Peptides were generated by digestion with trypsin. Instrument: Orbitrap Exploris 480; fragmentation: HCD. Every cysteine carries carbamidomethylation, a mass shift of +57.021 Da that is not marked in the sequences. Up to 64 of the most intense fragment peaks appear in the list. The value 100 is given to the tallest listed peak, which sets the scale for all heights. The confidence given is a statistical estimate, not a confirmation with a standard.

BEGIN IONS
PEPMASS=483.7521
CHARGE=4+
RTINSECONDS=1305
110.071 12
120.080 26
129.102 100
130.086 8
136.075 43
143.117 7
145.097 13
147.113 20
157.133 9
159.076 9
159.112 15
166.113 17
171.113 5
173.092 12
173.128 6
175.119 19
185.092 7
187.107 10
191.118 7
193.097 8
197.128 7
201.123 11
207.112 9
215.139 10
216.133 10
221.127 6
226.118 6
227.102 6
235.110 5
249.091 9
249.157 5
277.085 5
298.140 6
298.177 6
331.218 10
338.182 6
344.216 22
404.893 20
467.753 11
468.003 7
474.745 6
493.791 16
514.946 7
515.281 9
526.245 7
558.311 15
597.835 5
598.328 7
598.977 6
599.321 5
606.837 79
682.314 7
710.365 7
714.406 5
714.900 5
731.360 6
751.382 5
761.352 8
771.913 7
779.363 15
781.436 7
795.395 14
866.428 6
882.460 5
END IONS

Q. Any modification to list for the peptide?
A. Yes, it bears oxidation on M1.

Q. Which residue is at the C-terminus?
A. Arginine, symbol R.

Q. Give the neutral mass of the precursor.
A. A neutral mass of 1930.979 Da follows from (m/z − 1.00728) × 4.

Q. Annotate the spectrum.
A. 175.119 [y1], 331.218 [y2], 166.113 [y2(2+)], 344.216 [y5(2+)], 493.791 [y8(2+)], 558.311 [y9(2+)], 606.837 [y10(2+)], 404.893 [y10(3+)], 714.406 [y12(2+)], 771.913 [y13(2+)], 514.946 [y13(3+)], 277.085 [b2], 597.835 [y10-18(2+)], 598.328 [y10-17(2+)], 249.091 [a2], 467.753 [p-64(4+)], 298.140 [internal PEA], 468.003 [p-64(4+)+i], 515.281 [y13(3+)+i]

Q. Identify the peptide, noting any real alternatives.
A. M(ox)EIDSKPEALDKLDRR
Estimated probability: 99%

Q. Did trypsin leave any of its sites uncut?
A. Cleavage was missed after K12 and R15, for a total of 2.

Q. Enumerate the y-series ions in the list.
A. y1, y2, y5, y8, y9, y10, y12 and y13.

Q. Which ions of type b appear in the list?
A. b2.